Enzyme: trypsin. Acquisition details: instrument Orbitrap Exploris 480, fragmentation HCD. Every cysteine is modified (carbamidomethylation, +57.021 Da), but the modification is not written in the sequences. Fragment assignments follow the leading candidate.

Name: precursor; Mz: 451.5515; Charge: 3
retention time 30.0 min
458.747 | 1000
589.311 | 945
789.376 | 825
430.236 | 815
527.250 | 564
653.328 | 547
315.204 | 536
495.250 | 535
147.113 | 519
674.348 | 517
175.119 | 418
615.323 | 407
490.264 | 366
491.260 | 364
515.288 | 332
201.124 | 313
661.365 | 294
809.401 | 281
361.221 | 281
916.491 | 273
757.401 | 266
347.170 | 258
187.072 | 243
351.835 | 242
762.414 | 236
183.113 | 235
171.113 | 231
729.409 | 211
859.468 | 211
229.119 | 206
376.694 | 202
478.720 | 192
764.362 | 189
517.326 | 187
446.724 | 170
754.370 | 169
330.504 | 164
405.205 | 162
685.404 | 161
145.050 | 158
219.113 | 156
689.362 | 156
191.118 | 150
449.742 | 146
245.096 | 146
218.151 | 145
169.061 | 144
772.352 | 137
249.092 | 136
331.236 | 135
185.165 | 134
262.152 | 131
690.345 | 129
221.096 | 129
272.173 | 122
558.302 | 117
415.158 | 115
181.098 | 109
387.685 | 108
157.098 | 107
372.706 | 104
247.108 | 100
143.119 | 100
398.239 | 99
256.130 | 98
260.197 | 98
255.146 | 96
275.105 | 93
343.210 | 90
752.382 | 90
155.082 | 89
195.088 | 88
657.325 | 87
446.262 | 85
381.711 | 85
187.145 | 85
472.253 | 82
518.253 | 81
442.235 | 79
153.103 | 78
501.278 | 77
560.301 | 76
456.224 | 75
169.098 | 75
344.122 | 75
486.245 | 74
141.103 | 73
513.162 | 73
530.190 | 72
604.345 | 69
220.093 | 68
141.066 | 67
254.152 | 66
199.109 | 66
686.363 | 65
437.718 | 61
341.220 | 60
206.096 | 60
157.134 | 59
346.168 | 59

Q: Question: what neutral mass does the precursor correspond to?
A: Neutral mass = 3 × (m/z − 1.00728) = 1351.633 Da.

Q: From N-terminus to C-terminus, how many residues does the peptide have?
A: Number of residues: 14.

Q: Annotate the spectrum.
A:
- y1, 175.119
- y2, 272.173
- y3, 343.210
- y5, 501.278
- y6, 558.302
- y7, 615.323
- y8, 752.382
- y8²⁺, 376.694
- y9, 809.401
- y9²⁺, 405.205
- y10²⁺, 478.720
- y11²⁺, 527.250
- y11³⁺, 351.835
- b2, 187.072
- y2-NH3, 255.146
- y10-CH4SO²⁺, 446.724
- y11-CH4SO²⁺, 495.250
- b2-H2O, 169.061

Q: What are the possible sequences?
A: EGLPM(+15.99)GHGGSAAPR
Probability: 0.98
Likely co-fragmented peptide: AFVRDPAK, charge 2, m/z 452.26; its peaks: y1 147.113, y2 218.151, b2 219.113, y3 315.204, b5 589.311, y6 685.404, b6 686.363, b7 757.401